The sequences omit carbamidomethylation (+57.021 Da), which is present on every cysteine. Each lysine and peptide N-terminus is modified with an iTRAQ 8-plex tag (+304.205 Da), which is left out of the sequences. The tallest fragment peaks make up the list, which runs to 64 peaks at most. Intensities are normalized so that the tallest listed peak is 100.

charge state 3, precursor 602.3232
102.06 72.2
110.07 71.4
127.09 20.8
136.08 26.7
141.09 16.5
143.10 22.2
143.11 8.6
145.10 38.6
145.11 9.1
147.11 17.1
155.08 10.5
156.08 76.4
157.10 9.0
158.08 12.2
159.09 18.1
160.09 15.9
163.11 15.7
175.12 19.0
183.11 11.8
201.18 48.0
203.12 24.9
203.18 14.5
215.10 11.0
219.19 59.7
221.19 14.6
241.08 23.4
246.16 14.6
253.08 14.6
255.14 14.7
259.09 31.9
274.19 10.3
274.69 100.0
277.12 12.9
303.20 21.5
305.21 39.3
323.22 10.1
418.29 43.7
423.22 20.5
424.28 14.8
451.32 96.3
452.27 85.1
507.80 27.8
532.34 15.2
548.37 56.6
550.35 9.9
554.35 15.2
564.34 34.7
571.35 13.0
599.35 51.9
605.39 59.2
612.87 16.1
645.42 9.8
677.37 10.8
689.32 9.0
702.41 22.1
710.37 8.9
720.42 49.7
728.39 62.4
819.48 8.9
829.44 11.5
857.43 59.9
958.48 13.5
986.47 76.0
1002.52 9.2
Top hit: FFEEEVDGPK (prob. 0.99)
PTMs: only the fixed ones | Mass error: -1.5 ppm | Explained intensity: 55% | Backbone bonds with an ion: 9 of 9 | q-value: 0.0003 | From protein: Uncharacterized protein (C7M84_000468, A0A3R7PS20) | Species: Penaeus vannamei
Matched peaks:
274.69	y2^2
451.32	y1
452.27	b1
986.47	b5
102.06	Imm-E
728.39	b3
857.43	b4
605.39	y3
548.37	y2
599.35	b2
720.42	y4
305.21	whole tag
259.09	EE internal
241.08	EE-H2O internal
702.41	y4-H2O
303.20	y3^2
127.09	GP-CO internal
424.28	a1
958.48	a5
571.35	a2
277.12	FE internal
829.44	a4
215.10	VD internal
155.08	GP internal
710.37	b3-H2O
819.48	y5

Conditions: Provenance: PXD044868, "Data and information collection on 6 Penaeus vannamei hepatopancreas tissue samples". Sample origin: Penaeus vannamei. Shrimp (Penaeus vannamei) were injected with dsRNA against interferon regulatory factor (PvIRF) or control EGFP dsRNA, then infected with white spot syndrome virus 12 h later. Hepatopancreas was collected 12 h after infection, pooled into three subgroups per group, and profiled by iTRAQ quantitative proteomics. Protein digestion was performed with trypsin. Spectrometer: Q Exactive HF.